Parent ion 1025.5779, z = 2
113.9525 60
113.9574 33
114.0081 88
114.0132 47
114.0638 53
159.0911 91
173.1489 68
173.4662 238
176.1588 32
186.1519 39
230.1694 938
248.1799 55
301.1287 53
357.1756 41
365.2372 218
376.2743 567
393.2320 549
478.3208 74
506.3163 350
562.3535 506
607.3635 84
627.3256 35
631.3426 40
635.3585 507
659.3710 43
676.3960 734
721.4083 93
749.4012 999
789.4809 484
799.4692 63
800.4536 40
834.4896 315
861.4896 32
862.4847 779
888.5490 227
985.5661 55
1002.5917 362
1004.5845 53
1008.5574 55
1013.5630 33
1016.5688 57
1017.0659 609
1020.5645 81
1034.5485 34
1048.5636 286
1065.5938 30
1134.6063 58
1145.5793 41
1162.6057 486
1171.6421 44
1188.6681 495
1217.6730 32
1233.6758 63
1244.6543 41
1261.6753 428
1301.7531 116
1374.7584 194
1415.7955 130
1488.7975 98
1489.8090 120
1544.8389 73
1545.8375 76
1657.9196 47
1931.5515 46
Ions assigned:
376.2743,y1 +K(+229.16)
562.3535,y2 +W
676.3960,y3 +N
789.4809,y4 +I
888.5490,y5 +V
1002.5917,y6 +N
1188.6681,y7 +W
1301.7531,y8 +I
1415.7955,y9 +N
1544.8389,y10 +E
1657.9196,y11 +L
393.2320,b1 +(+229.16)-Y
506.3163,b2 +L
635.3585,b3 +E
749.4012,b4 +N
862.4847,b5 +I
1048.5636,b6 +W
1162.6057,b7 +N
1261.6753,b8 +V
1374.7584,b9 +I
1488.7975,b10 +N
659.3710,y3-NH3
985.5661,y6-NH3
1171.6421,y7-NH3
1145.5793,b7-NH3
1244.6543,b8-NH3
365.2372,a1
478.3208,a2
607.3635,a3
721.4083,a4
834.4896,a5
1020.5645,a6
1134.6063,a7
1233.6758,a8
1016.5688,precursor-H2O^2+
1017.0659,precursor-NH3^2+
301.1287,int(WN)
357.1756,int(LEN)
159.0911,W immonium
230.1694,whole tag
1489.8090,b10 isotope
1545.8375,y10 isotope
Sequence: (+229.16)-YLENIWNVINWK(+229.16)
How sure: high, 99%
Alternative assignments: none
Molecular formula: C93[13C]8H150N20[15N]2O23; Explained intensity: 91%; Backbone bonds with an ion: 11 of 11; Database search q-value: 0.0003; Protein: Superoxide dismutase (CTHT_0068710, G0SH51); Protein positions: 216-227; Precursor neutral mass: 2049.141 Da

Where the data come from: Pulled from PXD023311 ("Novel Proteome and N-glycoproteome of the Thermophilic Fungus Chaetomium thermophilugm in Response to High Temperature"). The origin of the sample is Thermochaetoides thermophila. Sample conditions: strain: CGMCC 3.17990; material: mycelium; medium: CCM medium; time: 3 days growth; temperature: 30, 50 and 55 °C mixed in one TMT set; fraction: 11. Cleavage enzyme: trypsin. Mass spectrometer: Q Exactive Plus. Fragmentation method: HCD.